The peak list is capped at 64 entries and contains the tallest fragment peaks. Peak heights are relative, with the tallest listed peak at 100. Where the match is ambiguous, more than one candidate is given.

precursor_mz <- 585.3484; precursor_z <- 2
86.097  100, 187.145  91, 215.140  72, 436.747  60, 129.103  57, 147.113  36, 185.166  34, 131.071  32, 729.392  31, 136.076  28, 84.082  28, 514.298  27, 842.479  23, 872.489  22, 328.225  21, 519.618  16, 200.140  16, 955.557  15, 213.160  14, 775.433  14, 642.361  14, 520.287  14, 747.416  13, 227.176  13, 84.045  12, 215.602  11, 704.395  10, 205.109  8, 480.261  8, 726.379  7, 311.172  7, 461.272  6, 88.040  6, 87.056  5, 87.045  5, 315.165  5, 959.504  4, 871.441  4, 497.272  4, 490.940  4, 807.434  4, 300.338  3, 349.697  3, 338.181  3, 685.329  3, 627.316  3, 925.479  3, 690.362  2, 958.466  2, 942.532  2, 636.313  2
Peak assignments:
147.113,y1 +K
514.298,y5
642.361,y7 +GA
729.392,y8 +S
842.479,y9 +L
955.557,y10 +I
215.140,b2 +TI
328.225,b3 +I
129.103,y1-18
497.272,y5-17
187.145,a2
227.176,internal II
311.172,internal PNV
84.082,K-17 immonium
86.097,L/I immonium
87.056,N immonium
Top hit: TIILSGAPNVGK, 99%
Calculated monoisotopic mass: 1168.6816 Da
Explained intensity: 59%
Bonds covered: 6 of 11
Protein match: Nucleolar GTP-binding protein 1 (PF3D7_0612900, C6KSX2)
Protein's organism: Plasmodium falciparum
Order not shown by the fragments: T1-I2, G6-A7, P8-G11

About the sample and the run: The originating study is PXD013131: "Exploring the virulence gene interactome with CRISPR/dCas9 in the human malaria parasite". Sample origin: Plasmodium falciparum 3D7. The study identifies proteins associated with var virulence gene regulatory elements in Plasmodium falciparum by targeting a tagged, catalytically inactive Cas9 to var promoters or introns, cross-linking, and immunoprecipitating chromatin for label-free proteomics. A non-targeted dCas9 strain served as background control, with replicate immunoprecipitations per strain. Recorded for this sample: strain: 3D7. Protease used: trypsin. Instrument: Q Exactive HF-X; fragmentation: HCD.